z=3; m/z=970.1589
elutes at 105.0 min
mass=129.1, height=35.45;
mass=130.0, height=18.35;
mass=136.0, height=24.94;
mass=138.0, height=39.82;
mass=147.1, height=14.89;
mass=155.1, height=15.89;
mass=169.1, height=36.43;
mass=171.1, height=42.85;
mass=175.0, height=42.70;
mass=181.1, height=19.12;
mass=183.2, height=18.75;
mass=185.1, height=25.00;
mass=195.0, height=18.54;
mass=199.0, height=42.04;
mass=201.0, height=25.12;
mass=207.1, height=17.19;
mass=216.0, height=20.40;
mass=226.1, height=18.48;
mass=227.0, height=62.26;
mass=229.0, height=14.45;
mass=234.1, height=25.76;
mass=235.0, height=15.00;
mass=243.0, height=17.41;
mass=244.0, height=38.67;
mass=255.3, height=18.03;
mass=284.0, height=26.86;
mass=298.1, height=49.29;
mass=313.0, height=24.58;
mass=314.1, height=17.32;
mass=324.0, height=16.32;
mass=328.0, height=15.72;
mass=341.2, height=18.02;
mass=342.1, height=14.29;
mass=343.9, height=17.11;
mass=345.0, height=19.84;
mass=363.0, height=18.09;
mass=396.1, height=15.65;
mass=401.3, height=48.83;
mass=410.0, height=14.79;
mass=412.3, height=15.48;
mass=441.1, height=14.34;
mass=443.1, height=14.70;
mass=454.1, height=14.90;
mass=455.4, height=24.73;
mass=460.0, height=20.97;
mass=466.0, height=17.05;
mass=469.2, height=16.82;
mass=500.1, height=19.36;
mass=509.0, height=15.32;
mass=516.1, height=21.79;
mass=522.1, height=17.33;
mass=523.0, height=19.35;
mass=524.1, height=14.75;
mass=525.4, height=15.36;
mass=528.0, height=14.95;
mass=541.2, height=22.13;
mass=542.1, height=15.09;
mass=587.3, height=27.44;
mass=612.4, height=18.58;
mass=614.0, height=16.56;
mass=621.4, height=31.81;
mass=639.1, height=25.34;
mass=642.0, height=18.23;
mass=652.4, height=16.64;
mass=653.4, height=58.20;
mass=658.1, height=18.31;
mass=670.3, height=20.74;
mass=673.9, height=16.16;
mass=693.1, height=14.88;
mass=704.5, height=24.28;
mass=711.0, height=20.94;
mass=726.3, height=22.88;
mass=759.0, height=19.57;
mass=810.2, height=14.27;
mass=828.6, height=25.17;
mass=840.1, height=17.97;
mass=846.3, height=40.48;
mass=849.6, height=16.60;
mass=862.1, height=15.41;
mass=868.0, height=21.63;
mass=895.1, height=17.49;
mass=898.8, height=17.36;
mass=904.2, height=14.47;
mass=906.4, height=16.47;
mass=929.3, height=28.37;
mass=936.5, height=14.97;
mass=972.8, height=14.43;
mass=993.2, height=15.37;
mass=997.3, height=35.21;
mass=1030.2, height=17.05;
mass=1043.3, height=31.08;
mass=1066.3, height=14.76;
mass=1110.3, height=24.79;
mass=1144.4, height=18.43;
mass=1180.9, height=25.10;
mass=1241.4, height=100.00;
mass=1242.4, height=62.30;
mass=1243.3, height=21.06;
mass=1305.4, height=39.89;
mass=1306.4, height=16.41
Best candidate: IPSKDPLEETPEAPVPTNM(ox)STAADLLR
Match confidence: near certain
Modifications: oxidation on M19
Chemical formula: C125H206N32O45S
Explained intensity: 18%
Cleavages seen: 11 of 26
Protein match: Tensin-2 (TNS2, Q63HR2)
Position in protein: 1245-1271
Species: Homo sapiens
Observed mass: 2907.455 Da
Fragment matches:
- y12^2, 653.4
- b3, 298.1
- y3, 401.3
- y1, 175.0
- y8, 846.3
- y12, 1305.4
- y5, 587.3
- b13^2, 704.5
- b5, 541.2
- y4, 516.1
- y6, 658.1
- y12 M+1, 1306.4
- y9, 993.2

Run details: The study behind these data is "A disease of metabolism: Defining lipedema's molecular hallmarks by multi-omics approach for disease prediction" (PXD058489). The sample analysed here came from Homo sapiens. Proteins were proteolysed with trypsin. Instrument used: Orbitrap Fusion Lumos. Fragments were measured at unit resolution, so match them within 0.5 m/z.